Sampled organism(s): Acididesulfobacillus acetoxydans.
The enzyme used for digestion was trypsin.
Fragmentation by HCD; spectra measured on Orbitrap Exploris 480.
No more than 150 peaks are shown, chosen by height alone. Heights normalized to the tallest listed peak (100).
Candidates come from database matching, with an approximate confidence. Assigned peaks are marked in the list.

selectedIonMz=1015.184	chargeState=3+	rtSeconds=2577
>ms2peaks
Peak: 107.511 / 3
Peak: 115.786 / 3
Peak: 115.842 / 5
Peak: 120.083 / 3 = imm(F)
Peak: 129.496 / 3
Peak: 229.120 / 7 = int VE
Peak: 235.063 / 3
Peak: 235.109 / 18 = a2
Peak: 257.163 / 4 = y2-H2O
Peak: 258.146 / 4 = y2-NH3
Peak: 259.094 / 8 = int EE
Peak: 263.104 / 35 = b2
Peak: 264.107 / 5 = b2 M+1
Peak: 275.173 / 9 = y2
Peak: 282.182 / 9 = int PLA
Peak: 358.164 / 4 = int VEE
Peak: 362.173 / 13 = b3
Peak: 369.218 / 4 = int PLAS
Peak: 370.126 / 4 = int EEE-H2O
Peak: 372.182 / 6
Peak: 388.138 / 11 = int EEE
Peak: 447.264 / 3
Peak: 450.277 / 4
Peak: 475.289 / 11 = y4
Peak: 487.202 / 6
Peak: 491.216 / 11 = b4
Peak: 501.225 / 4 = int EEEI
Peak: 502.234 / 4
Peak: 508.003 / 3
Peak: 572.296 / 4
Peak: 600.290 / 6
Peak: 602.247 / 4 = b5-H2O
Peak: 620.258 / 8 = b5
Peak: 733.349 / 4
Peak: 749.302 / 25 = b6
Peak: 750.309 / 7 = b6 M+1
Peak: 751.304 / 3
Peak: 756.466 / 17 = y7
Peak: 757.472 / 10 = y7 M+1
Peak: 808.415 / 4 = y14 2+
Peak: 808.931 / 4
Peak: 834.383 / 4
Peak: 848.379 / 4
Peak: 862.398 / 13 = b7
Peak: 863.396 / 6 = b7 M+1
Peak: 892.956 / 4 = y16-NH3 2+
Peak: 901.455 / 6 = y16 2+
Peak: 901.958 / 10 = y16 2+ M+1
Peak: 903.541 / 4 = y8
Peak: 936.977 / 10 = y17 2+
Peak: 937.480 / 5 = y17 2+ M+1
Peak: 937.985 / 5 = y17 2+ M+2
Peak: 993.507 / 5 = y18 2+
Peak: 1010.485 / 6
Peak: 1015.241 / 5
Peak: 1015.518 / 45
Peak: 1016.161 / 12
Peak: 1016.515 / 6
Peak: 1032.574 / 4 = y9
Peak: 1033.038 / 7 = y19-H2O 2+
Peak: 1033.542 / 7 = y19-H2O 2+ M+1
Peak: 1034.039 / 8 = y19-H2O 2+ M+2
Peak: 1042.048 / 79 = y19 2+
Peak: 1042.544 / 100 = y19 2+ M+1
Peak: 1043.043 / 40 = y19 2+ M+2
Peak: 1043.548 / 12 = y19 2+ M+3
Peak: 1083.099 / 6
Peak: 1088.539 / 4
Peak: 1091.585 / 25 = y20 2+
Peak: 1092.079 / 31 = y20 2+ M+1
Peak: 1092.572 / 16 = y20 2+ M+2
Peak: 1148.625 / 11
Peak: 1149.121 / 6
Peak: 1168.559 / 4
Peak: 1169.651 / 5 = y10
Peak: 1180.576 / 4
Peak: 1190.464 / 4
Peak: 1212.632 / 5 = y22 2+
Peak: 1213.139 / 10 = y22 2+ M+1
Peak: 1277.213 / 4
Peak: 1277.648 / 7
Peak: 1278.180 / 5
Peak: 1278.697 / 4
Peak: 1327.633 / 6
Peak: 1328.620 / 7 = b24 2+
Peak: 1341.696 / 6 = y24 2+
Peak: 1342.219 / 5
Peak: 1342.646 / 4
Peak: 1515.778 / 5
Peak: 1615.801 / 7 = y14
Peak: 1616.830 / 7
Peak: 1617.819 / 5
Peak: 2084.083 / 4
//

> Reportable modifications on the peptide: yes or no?
No modification to report.

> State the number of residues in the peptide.
Residue count: 27.

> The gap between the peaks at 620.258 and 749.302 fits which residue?
That is a gap of 129.044, so it matches glutamate (E) (residue mass 129.043).

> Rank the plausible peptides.
1. DFVEEEIVPLASVTDETHEFPLASIQK - 99%

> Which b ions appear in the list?
b2, b3, b4, b5, b6, b7 and b24.